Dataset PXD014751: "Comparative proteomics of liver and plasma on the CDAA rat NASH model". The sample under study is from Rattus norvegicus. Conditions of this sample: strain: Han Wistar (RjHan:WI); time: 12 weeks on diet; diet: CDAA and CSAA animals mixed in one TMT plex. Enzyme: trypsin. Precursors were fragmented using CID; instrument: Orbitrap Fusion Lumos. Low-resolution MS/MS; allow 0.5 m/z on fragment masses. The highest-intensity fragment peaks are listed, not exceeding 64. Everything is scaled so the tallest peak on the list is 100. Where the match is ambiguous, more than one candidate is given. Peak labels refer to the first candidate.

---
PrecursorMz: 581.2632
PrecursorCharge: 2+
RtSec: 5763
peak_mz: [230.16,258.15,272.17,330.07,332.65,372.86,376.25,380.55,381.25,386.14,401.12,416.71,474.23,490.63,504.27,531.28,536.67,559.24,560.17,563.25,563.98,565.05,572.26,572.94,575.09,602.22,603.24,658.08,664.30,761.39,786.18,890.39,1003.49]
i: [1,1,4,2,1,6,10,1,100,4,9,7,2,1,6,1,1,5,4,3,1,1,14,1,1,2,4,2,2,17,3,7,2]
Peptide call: unidentified